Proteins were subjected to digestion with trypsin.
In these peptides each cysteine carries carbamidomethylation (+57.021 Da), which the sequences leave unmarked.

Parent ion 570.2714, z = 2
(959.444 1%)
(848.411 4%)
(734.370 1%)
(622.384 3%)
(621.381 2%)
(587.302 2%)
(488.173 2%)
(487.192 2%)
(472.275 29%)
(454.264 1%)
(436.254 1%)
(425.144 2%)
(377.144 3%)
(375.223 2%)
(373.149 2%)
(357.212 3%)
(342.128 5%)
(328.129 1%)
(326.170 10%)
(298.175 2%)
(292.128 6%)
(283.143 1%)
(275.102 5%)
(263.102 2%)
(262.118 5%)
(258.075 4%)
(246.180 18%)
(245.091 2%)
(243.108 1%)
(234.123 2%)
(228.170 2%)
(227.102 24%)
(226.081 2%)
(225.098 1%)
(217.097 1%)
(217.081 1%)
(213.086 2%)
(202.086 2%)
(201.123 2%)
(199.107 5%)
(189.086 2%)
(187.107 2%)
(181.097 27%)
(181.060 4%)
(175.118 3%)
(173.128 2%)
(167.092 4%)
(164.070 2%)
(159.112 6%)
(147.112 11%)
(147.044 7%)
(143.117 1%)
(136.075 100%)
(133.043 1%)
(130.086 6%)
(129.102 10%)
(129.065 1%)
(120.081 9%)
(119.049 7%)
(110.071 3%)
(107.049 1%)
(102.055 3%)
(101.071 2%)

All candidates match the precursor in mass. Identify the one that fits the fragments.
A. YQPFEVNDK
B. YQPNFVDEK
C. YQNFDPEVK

C.

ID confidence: secure
Peaks accounted for: imm Y (136.075), y4 (472.275), internal PE (227.102), y2 (246.180), y1 (147.112), y1-H2O (129.102), internal PEV (326.170), imm F (120.081), b2 (292.128), y1-NH3 (130.086), internal PE-CO (199.107), internal DPE (342.128), b2-NH3 (275.102), internal NF (262.118), y7 (848.411), imm E (102.055), y3-H2O (357.212), internal NFD (377.144), imm Q (101.071), y2-H2O (228.170), internal NF-CO (234.123), y5 (587.302), internal DP (213.086), internal FD (263.102), y3 (375.223), internal QN (243.108), y6 (734.370), y8-NH3 (959.444), y4-H2O (454.264)